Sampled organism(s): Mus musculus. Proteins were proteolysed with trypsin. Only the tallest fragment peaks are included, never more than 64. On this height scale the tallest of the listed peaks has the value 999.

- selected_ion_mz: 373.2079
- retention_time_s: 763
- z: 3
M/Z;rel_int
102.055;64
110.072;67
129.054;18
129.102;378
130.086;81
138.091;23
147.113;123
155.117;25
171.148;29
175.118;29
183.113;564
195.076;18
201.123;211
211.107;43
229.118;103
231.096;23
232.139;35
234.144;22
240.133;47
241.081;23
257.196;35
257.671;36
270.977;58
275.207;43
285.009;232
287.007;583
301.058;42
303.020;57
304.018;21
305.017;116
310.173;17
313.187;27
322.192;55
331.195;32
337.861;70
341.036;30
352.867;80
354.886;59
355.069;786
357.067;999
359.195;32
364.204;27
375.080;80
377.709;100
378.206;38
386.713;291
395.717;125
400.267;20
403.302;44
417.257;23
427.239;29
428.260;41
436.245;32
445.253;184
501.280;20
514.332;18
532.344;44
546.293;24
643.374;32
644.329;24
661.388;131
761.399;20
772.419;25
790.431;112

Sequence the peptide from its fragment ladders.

The uncharged mass of the precursor at m/z 373.2079 (3+) is 1116.602 Da.

Take water plus a proton (19.018) as the start and read the y series from the C-terminus:
y1 147.113: +128.095 = K
y2 275.207: +128.094 = K
y3 403.302: +128.095 = K
y4 532.344: +129.042 = E
y5 661.388: +129.044 = E
y6 790.431: +129.043 = E
Going from the last y ion to the whole peptide (MH+): 327.18 = a stretch of undetermined residues

Partial sequence: [gap 327.18]EEEKKK.

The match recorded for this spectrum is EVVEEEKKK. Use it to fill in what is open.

Gap 327.18 -> EVV (327.179)
The peptide's calculated mass is 1116.603 Da.

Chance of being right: 99%
Peak identities:
102.055,a1
129.102,y1-H2O
130.086,y1-NH3
147.113,y1
201.123,a2
211.107,b2-H2O
229.118,b2
257.196,y2-H2O
257.671,y4-H2O 2+
275.207,y2
310.173,b3-H2O
322.192,y5-H2O 2+
331.195,y5 2+
386.713,y6-H2O 2+
395.717,y6 2+
403.302,y3
436.245,y7-H2O 2+
445.253,y7 2+
514.332,y4-H2O
532.344,y4
643.374,y5-H2O
661.388,y5
772.419,y6-H2O
790.431,y6